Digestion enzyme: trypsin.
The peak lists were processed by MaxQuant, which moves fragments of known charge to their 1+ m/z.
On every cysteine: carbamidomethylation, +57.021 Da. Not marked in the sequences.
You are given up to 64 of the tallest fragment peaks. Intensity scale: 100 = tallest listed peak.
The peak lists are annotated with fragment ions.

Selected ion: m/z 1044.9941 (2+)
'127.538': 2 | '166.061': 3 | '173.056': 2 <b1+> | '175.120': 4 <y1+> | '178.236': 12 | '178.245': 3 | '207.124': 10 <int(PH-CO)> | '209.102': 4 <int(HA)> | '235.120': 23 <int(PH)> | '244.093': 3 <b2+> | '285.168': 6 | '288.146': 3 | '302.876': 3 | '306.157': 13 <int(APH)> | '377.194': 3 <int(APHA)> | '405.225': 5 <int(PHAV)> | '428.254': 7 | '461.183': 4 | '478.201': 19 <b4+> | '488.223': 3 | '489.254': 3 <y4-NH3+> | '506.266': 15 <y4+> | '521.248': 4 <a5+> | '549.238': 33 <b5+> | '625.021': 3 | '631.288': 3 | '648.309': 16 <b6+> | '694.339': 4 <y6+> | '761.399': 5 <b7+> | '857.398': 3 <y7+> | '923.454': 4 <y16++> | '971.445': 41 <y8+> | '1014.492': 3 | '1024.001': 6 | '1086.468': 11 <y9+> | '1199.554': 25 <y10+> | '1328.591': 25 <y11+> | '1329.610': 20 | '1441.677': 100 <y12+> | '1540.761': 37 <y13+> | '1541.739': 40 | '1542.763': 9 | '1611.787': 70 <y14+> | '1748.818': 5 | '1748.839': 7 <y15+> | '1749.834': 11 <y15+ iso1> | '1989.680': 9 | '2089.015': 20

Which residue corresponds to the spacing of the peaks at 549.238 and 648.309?
The two peaks differ by 99.071; this matches valine (V), residue mass 99.068.

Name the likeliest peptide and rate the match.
{"[Carbamyl]-EAPHAVIELDNYGMPFSR": "85%"}

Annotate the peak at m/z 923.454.
Peak m/z 923.454 -> y16++: the last 16 residues (PHAVIELDNYGMPFSR), charge 2+.